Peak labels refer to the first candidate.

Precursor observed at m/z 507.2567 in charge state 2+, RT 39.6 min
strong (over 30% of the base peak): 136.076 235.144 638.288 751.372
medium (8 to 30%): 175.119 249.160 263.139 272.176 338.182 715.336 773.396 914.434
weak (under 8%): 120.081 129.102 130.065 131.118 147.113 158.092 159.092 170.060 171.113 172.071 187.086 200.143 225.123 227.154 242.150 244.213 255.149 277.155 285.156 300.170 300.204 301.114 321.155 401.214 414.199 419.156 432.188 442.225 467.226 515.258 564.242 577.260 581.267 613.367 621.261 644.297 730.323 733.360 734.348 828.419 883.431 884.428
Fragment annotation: imm. Y 136.076 | y1-NH3 158.092 | int(IG) 171.113 | int(GN) 172.071 | y1 175.119 | a2 235.144 | int(YI-CO) 249.160 | b2 263.139 | int(YI) 277.155 | int(IGN) 285.156 | int(GNE) 301.114 | y2-NH3 321.155 | y2 338.182 | int(IGNE) 414.199 | y3 467.226 | y4-NH3 564.242 | y4 581.267 | y5-NH3 621.261 | y5 638.288 | y6-H2O 733.360 | y6-NH3 734.348 | y6 751.372 | y7 914.434
Putative peptide: VYIGNEYR (confident)
Monoisotopic mass: 1012.4978 Da; Mass error: +1.0 ppm; Bonds covered: 7 of 7; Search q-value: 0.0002; Order not shown by the fragments: none
Probable second peptide in the scan: WIAENPER/2 at m/z 507.75, with b2 300.170 | y3 401.214 | y4 515.258 | y5 644.297 | y6 715.336 | y7 828.419

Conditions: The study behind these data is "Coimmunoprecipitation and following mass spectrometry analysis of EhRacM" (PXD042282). Sample organism: Entamoeba histolytica HM-1:IMSS. Sample conditions: strain: HM-1:IMSS; material: trophozoites; genotype: empty vector (pEhEx-HA mock); treatment: DSP crosslinking; medium: BIS medium; extract: anti-HA co-immunoprecipitation eluate. Proteins were digested with trypsin. The peptides were measured on Orbitrap Fusion Lumos.